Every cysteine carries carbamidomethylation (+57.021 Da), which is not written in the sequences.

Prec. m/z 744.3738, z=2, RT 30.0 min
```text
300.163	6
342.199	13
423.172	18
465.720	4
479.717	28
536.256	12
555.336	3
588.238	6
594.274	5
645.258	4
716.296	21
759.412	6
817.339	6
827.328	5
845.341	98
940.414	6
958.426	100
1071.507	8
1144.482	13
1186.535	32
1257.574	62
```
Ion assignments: 342.20 is int LID | 423.17 is b8++ | 479.72 is b9++ | 536.26 is b10++ | 588.24 is b5 | 645.26 is b6 | 716.30 is b7 | 817.34 is a8 | 827.33 is b8-H2O | 845.34 is b8 | 940.41 is b9-H2O | 958.43 is b9 | 1071.51 is b10 | 1186.54 is b11 | 1257.57 is b12
First choice: GHYTEGAELIDAVL
Confidence in the match: near certain
Not ruled out: none close
Mass error: +1.8 ppm | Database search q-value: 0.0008 | Precursor neutral mass: 1486.733 Da

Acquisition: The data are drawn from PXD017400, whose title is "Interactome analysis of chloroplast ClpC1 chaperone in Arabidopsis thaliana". The sample under study is from Arabidopsis thaliana. Experimental condition: material: rosette leaf, StrepTactin affinity eluate. Cleavage enzyme: trypsin. The mass spectrometer used for acquisition was Q Exactive.